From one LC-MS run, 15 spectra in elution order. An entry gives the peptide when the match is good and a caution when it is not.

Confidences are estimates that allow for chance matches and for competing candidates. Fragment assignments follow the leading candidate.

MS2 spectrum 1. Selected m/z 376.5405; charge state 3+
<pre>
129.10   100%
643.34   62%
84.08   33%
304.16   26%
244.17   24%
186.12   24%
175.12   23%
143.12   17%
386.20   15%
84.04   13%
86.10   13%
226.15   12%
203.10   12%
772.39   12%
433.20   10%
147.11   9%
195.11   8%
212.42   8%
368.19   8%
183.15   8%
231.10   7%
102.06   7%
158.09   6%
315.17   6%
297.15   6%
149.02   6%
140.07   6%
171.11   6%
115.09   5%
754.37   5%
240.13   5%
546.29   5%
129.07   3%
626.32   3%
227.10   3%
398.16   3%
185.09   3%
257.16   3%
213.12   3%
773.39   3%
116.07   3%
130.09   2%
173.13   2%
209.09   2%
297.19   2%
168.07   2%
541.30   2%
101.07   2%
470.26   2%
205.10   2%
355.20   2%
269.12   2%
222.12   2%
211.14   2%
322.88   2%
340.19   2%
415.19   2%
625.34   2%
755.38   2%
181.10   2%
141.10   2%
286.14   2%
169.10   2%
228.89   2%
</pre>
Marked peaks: -
Best hit: none found

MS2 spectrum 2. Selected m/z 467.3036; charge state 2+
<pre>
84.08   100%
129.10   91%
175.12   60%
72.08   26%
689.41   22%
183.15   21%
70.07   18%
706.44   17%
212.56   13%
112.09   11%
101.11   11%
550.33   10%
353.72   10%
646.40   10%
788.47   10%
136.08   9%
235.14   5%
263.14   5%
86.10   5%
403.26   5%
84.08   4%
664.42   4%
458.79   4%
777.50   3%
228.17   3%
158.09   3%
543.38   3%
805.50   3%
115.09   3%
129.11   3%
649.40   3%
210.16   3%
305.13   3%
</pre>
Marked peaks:
72.08	Imm-V
84.08	Imm-K-NH3
86.10	Imm-L/I
101.11	a1
112.09	Imm-R-NH3
129.11	Imm-R
136.08	Imm-Y
158.09	y1-NH3
175.12	y1
210.16	b2-H2O
228.17	b2
353.72	y5++
403.26	y6++
458.79	precursor-NH3++
543.38	y4
689.41	y5-NH3
706.44	y5
788.47	y6-NH3
805.50	y6
Best hit: KVYVLRR (confidence 0.75); alternatively another sequence or form (confidence 0.25)

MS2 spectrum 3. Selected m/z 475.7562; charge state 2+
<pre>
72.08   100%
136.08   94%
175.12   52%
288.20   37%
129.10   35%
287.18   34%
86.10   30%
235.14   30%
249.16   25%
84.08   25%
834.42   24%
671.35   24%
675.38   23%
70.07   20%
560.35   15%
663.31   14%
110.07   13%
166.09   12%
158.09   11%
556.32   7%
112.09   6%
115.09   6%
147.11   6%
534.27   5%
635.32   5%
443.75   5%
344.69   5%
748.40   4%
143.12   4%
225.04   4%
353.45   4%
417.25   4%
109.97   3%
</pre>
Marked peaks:
72.08	Imm-V
86.10	Imm-L/I
112.09	Imm-R-NH3
136.08	Imm-Y
158.09	y1-NH3
175.12	y1
235.14	a2
287.18	y4++
288.20	y2
344.69	y5++
417.25	y3
534.27	b4
556.32	y4-NH3
635.32	a5
663.31	b5
671.35	y5-NH3
834.42	y6-NH3
Best hit: VYDRELR (confidence 0.90)
Share of listed intensity explained: 70%
Residues whose order the peaks leave open: V1-Y2

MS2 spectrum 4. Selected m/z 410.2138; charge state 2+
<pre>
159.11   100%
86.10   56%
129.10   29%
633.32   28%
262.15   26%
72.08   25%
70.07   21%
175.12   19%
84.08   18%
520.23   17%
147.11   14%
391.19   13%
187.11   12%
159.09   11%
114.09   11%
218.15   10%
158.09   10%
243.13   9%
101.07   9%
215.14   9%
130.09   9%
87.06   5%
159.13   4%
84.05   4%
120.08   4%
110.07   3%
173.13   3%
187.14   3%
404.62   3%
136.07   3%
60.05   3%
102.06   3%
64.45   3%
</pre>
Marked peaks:
60.05	a1
72.08	Imm-V
84.05	Imm-E-H2O
86.10	Imm-L/I
102.06	Imm-E
158.09	y1-NH3
159.11	a2
175.12	y1
187.11	b2
215.14	internal LE-CO
243.13	internal LE
262.15	y2
391.19	y3
520.23	y4
633.32	y5
Best hit: SVLEESR (confidence 0.90)
Share of listed intensity explained: 67%
Residues whose order the peaks leave open: S1-V2

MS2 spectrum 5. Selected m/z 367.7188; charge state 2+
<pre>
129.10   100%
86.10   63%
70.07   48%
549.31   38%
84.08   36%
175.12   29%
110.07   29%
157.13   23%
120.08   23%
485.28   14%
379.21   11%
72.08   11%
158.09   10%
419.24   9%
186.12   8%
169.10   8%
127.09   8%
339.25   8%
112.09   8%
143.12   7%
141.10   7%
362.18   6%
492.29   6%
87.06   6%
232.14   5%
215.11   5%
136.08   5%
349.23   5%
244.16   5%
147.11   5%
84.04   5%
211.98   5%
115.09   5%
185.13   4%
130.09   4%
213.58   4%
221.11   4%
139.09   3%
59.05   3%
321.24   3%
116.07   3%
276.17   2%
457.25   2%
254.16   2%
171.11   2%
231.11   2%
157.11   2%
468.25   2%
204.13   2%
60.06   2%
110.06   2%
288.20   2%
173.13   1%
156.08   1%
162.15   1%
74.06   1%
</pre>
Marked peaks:
84.08	Imm-K-NH3
86.10	Imm-L/I
112.09	Imm-R-NH3
120.08	Imm-F
157.11	y1-H2O
158.09	y1-NH3
169.10	b2-NH3
175.12	y1
186.12	b2
215.11	y2-NH3
232.14	y2
362.18	y3-NH3
379.21	y3
492.29	y4
549.31	y5
Best hit: GKGIFGR (confidence 0.85); alternatively another sequence or form (confidence 0.15)
Share of listed intensity explained: 42%
Residues whose order the peaks leave open: G1-K2

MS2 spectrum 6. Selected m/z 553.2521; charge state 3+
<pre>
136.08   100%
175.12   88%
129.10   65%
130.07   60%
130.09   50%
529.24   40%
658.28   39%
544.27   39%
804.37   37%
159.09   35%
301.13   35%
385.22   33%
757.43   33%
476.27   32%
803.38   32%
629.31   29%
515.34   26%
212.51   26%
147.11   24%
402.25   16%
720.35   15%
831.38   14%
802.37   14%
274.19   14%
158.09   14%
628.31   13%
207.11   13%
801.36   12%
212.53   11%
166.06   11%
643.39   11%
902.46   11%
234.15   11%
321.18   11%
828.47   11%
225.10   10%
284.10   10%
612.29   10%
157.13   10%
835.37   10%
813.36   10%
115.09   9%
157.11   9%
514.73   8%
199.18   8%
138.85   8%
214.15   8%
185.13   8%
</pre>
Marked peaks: -
Best hit: no reliable match

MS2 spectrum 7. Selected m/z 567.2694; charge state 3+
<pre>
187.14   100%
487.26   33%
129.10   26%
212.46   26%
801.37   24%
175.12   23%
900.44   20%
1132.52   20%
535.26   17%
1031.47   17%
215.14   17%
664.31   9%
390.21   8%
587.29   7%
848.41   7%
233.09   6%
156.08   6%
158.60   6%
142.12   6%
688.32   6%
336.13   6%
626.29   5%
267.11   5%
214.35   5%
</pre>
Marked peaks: -
Best hit: no reliable match

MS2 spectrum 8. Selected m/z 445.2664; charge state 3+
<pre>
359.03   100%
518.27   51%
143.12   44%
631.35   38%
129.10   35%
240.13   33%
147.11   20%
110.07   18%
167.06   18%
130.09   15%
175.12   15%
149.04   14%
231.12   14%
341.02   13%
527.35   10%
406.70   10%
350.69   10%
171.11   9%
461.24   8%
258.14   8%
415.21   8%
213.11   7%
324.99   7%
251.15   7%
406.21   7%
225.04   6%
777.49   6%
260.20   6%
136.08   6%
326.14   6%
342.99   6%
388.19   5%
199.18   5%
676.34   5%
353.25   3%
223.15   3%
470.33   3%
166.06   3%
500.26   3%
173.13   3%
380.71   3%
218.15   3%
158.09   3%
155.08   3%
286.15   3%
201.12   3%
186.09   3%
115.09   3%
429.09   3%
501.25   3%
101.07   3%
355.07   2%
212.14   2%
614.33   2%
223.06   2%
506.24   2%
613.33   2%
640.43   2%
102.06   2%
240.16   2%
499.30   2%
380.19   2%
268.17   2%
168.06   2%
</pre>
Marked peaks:
102.06	Imm-E
110.07	Imm-H
129.10	y1-H2O
130.09	y1-NH3
143.12	a2
147.11	y1
171.11	b2
260.20	y2
268.17	internal IGP
470.33	y4
527.35	y5
640.43	y6
676.34	b6-H2O
777.49	y7
Best hit: AVEEKHIGPLIK (confidence 0.95)
Share of listed intensity explained: 28%
Residues whose order the peaks leave open: A1-V2, E3-K5, P9-L10

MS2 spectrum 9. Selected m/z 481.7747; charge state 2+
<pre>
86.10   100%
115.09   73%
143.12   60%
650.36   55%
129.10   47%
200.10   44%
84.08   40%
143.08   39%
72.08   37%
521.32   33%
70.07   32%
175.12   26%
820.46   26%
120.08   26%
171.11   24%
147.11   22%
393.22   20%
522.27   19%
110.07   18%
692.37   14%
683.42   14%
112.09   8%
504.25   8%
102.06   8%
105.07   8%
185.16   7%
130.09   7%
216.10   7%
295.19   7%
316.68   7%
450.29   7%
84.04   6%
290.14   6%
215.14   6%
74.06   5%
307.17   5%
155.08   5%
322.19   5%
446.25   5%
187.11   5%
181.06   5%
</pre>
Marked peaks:
84.04	Imm-E-H2O
84.08	Imm-K-NH3
86.10	Imm-L/I
102.06	Imm-E
112.09	Imm-R-NH3
115.09	a2
120.08	Imm-F
129.10	y1-H2O
130.09	y1-NH3
143.08	b2
143.12	internal GI-CO
147.11	y1
171.11	internal GI
200.10	b3
316.68	y5-H2O++
446.25	y8++
450.29	y3
504.25	internal EAFR
521.32	y4
650.36	y5
820.46	y7
Best hit: AAGIEAFRK (confidence 0.95)
Share of listed intensity explained: 72%
Residues whose order the peaks leave open: F7-R8

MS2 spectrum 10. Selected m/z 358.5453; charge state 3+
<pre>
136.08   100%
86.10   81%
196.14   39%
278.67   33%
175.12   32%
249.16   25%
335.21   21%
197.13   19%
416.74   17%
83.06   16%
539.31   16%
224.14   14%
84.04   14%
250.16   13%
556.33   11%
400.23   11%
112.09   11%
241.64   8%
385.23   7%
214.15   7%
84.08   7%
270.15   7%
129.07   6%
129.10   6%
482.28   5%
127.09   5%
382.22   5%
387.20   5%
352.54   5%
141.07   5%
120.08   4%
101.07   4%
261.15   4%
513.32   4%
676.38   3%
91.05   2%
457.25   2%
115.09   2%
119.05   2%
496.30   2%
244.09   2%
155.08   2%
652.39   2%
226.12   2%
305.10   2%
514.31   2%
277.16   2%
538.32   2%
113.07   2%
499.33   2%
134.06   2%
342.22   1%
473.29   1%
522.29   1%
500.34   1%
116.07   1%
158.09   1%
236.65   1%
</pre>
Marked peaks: -
Best hit: unknown

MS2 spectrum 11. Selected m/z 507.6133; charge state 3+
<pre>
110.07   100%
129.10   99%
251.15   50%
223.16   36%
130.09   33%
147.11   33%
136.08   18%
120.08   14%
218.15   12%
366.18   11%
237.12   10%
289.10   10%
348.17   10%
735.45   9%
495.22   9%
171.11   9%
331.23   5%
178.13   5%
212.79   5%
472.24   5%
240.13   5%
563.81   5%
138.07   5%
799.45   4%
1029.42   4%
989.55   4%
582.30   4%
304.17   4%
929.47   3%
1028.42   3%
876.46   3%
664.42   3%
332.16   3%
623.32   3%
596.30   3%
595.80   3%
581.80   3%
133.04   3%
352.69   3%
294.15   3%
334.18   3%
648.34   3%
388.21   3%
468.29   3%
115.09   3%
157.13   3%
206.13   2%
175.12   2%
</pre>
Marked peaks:
110.07	Imm-H
129.10	y1-H2O
130.09	y1-NH3
147.11	y1
171.11	internal VA
223.16	a2
251.15	b2
348.17	b3-H2O
352.69	b6-H2O++
366.18	b3
388.21	b7-H2O++
472.24	internal DEKV
495.22	b4
623.32	b5
799.45	y7
Best hit: HLDEKVAMLHLSK (confidence 0.85); alternatively another sequence or form (confidence 0.15)
Share of listed intensity explained: 71%
Residues whose order the peaks leave open: H1-L2, A7-S12

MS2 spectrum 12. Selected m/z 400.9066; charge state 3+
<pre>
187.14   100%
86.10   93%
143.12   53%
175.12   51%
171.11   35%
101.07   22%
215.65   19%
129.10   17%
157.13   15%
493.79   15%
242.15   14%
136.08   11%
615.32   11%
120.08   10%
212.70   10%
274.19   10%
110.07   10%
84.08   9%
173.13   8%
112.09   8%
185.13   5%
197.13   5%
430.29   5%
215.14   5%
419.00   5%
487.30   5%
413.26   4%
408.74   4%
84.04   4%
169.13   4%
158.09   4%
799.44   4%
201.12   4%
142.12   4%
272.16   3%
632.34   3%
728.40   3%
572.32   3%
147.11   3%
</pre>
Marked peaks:
86.10	Imm-L/I
112.09	Imm-R-NH3
143.12	internal LG-CO
157.13	internal LA-CO
158.09	y1-NH3
171.11	internal LG
173.13	internal LS-CO
175.12	y1
185.13	internal LA
187.14	a2
197.13	b2-H2O
201.12	internal LS
215.14	b2
215.65	y3++
242.15	internal GLA
272.16	b3
408.74	y7++
413.26	y3-NH3
430.29	y3
493.79	y9++
615.32	y5-NH3
632.34	y5
728.40	y6-NH3
799.44	y7-NH3
Best hit: TLGLALSDVRR (confidence 0.85); alternatively another sequence or form (confidence 0.15)
Share of listed intensity explained: 79%
Residues whose order the peaks leave open: T1-L2, A5-L6, S7-D8, V9-R10

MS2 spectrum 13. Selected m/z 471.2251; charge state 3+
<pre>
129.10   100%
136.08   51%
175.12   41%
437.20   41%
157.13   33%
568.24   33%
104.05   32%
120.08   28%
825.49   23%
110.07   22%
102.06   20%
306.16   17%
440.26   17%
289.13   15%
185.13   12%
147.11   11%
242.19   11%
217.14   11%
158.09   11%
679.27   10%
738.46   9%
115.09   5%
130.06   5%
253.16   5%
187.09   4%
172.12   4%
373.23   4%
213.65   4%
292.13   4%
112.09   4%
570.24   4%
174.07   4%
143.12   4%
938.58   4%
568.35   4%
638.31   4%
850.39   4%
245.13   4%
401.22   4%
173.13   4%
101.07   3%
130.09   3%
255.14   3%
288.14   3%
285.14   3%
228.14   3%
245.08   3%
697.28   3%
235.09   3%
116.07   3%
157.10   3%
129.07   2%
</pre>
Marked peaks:
102.06	Imm-E
104.05	Imm-M
112.09	Imm-R-NH3
158.09	y1-NH3
175.12	y1
242.19	b2
289.13	y2-NH3
306.16	y2
373.23	b3
437.20	y3
568.24	y4
679.27	y5-H2O
697.28	y5
Best hit: LKMLNDEMMMR (confidence 0.95)
Share of listed intensity explained: 36%
Residues whose order the peaks leave open: L1-K2, L4-D6

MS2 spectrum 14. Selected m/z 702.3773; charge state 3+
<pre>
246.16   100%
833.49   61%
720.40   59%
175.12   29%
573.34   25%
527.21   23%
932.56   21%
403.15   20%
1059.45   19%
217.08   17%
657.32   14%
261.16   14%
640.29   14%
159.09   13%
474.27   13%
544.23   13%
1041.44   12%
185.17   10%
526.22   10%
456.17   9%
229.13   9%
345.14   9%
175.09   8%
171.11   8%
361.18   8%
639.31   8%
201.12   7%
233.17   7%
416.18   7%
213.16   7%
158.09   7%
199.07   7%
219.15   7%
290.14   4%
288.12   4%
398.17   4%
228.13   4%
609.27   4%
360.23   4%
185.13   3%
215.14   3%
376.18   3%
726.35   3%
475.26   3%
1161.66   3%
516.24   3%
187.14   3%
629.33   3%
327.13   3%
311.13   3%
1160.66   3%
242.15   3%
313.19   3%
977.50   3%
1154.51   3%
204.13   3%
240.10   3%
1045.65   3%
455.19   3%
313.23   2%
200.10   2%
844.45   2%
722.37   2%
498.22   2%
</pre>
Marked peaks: -
Best hit: no confident match

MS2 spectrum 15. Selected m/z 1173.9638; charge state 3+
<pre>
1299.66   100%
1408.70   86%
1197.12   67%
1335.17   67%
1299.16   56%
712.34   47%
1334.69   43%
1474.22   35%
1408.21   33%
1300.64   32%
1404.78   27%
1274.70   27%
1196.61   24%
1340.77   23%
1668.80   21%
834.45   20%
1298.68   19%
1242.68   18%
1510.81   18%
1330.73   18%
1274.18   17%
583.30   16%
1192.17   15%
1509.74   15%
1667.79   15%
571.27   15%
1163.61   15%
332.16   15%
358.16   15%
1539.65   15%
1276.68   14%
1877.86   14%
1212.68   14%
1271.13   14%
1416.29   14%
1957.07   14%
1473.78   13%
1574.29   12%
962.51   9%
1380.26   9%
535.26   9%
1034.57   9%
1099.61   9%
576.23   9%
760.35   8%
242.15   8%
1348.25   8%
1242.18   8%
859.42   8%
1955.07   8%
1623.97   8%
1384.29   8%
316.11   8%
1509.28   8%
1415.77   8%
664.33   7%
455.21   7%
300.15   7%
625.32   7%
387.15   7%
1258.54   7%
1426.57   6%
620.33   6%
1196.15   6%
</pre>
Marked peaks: -
Best hit: no confident match

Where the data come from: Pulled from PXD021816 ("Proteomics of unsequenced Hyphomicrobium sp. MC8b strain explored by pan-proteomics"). Biological source: Hyphomicrobium sp. MC8b. Sample details: strain: MC8b; material: cells; medium: mineral minimal medium; time: exponential phase; genome: PRJEB40967. Digestion of the proteins employed trypsin. Instrument used: Q Exactive HF.